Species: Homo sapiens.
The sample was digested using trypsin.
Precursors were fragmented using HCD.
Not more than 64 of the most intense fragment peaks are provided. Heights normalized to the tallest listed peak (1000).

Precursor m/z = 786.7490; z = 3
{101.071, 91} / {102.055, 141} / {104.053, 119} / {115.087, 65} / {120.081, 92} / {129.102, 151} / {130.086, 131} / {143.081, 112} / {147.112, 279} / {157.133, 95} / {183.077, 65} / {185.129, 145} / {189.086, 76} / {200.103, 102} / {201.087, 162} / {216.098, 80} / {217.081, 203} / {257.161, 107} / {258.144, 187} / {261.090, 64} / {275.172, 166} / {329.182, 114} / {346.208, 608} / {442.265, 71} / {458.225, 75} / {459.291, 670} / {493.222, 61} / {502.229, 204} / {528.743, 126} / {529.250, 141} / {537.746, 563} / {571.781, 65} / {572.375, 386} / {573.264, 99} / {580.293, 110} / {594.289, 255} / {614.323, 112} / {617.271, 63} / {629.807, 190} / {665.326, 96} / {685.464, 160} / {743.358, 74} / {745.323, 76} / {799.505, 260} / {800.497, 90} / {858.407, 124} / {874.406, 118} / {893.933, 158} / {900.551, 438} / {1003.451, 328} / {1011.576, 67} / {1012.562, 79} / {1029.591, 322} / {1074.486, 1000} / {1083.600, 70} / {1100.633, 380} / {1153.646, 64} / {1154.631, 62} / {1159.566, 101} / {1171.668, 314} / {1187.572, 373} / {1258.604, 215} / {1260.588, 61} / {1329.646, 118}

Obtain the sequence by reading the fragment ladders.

The neutral mass calculated from the precursor m/z 786.7490 and charge 3+ is 2357.225 Da.

Starting from water plus a proton (19.018), the y series reads from the C-terminus:
y1 147.112: +128.094 = K
y2 275.172: +128.060 = Q
y3 346.208: +71.036 = A
y4 459.291: +113.083 = L/I
y5 572.375: +113.084 = L/I
y6 685.464: +113.089 = L/I
y7 799.505: +114.041 = N
y8 900.551: +101.046 = T
y9 1029.591: +129.040 = E
y10 1100.633: +71.042 = A
y11 1171.668: +71.035 = A
Delta (MH+ - last y): 1186.56 = residues left unassigned

b ions in order from the N-terminus, measured from a proton (1.007):
b2 217.081: +216.074 = possibly D + T, or E + S
b4 458.225: +241.144 = possibly L/I + Q
b5 614.323: +156.098 = R
b7 874.406: +260.083 = possibly E + M
b8 1003.451: +129.045 = E
b9 1074.486: +71.035 = A
b10 1187.572: +113.086 = L/I
b11 1258.604: +71.032 = A
b12 1329.646: +71.042 = A

Reading, N- to C-terminus: <gap 216.074><gap 241.144>R<gap 260.083>EALAAETNLLLAQK (unresolved stretches are given as masses). Each L may be isoleucine.

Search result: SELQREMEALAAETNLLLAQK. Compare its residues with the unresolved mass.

216.074 = SE (calculated 216.075)
241.144 = LQ (calculated 241.143)
260.083 = EM (calculated 260.083)
Peptide mass: 2357.226 Da (calculated).

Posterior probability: 99%
Matched peaks:
147.112,y(1)
275.172,y(2)
346.208,y(3)
459.291,y(4)
572.375,y(5)
685.464,y(6)
799.505,y(7)
900.551,y(8)
1029.591,y(9)
1100.633,y(10)
1171.668,y(11)
217.081,b(2)
458.225,b(4)
614.323,b(5)
874.406,b(7)
1003.451,b(8)
502.229,b(8)²⁺
1074.486,b(9)
537.746,b(9)²⁺
1187.572,b(10)
594.289,b(10)²⁺
1258.604,b(11)
629.807,b(11)²⁺
1329.646,b(12)
665.326,b(12)²⁺
893.933,b(16)²⁺
129.102,y(1)-H2O
130.086,y(1)-NH3
257.161,y(2)-H2O
258.144,y(2)-NH3
329.182,y(3)-NH3
442.265,y(4)-NH3
1011.576,y(9)-H2O
1012.562,y(9)-NH3
1083.600,y(10)-NH3
1153.646,y(11)-H2O
1154.631,y(11)-NH3
493.222,b(8)-H2O²⁺
528.743,b(9)-H2O²⁺
189.086,a(2)
115.087,int. AA-CO
143.081,int. AA
157.133,int. AL-CO
183.077,int. EA-H2O
185.129,int. AL
200.103,int. AQ
201.087,int. EA
216.098,int. TN
261.090,int. EM
101.071,Q immonium
102.055,E immonium
104.053,M immonium